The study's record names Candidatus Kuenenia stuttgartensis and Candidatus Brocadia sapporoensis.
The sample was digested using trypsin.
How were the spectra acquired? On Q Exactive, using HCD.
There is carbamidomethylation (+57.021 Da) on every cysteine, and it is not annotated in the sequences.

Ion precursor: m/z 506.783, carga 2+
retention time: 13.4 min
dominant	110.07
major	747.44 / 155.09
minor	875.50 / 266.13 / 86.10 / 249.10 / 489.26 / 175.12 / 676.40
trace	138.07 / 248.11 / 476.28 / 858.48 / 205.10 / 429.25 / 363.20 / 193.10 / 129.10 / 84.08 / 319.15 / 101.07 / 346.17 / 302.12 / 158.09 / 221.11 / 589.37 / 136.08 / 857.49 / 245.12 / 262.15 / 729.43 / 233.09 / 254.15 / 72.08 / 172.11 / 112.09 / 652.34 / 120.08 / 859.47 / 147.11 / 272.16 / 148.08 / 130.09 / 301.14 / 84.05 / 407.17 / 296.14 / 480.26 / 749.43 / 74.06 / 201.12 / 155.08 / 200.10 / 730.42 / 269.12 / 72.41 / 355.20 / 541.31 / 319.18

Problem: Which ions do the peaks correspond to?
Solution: y1 +R = 175.12 | y2 +S = 262.15 | y3 +T = 363.20 | y4 +L = 476.28 | y5 +L = 589.37 | y6 +S = 676.40 | y7 +A = 747.44 | y8 +Q = 875.50 | b2 +HQ = 266.13 | y1-NH3 = 158.09 | y2-NH3 = 245.12 | y3-NH3 = 346.17 | y7-H2O = 729.43 | y8-H2O = 857.49 | y8-NH3 = 858.48 | y8-H2O++ = 429.25 | b2-H2O = 248.11 | b2-NH3 = 249.10 | b4-NH3 = 407.17 | internal QA-CO = 172.11 | internal QA = 200.10 | internal SL = 201.12 | internal ASL-H2O = 254.15 | internal ASL = 272.16 | T immonium = 74.06 | Q-NH3 immonium = 84.05 | L/I immonium = 86.10 | Q immonium = 101.07 | H immonium = 110.07 | R-NH3 immonium = 112.09

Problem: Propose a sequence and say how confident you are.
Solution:
1. HQASLLTSR: confident, 99%